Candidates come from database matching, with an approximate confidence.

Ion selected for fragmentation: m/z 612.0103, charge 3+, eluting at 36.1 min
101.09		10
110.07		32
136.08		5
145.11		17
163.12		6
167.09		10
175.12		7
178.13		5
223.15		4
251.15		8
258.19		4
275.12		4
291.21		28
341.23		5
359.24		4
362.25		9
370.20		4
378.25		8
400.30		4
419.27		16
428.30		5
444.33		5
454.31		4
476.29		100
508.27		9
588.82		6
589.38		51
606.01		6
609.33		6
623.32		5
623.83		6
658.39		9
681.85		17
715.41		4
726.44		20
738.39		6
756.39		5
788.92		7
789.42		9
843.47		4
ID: (itraq4)-LTIGEGQQHHLGGAK(itraq4)
Reliability: 0.99
Chemical formula: C74[13C]6H132N24[15N]2O23; Share of listed intensity explained: 83%; Bonds covered: 12 of 14; Protein match: Fibrinogen gamma chain (FGG, P02679); Residues: 418-432; Species: Homo sapiens
Labelled peaks:
101.09		10 none
110.07		32 immonium H
136.08		5 none
145.11		17 whole tag
163.12		6 none
167.09		10 none
175.12		7 none
178.13		5 none
223.15		4 int. HL-CO
251.15		8 int. HL
258.19		4 b1
275.12		4 int. HH
291.21		28 y1
341.23		5 b2-H2O
359.24		4 b2
362.25		9 y2
370.20		4 none
378.25		8 none
400.30		4 none
419.27		16 y3
428.30		5 none
444.33		5 a3
454.31		4 b3-H2O
476.29		100 y4
508.27		9 none
588.82		6 y10++
589.38		51 y5
606.01		6 prec-H2O+++
609.33		6 none
623.32		5 b10++
623.83		6 b10++ 13C
658.39		9 b5
681.85		17 y12++
715.41		4 b6
726.44		20 y6
738.39		6 y13++
756.39		5 none
788.92		7 y14++
789.42		9 y14++ 13C
843.47		4 b7

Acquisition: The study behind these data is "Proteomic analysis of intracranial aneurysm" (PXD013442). The sample originates from Homo sapiens. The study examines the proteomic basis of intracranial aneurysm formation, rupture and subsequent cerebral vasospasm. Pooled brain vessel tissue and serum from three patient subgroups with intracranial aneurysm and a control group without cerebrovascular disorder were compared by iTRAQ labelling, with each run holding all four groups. Experimental condition: material: brain vessel tissue; groups in itraq mix: control and three intracranial aneurysm subgroups (pooled). The proteins had been digested by trypsin. Instrument: LTQ Orbitrap, HCD.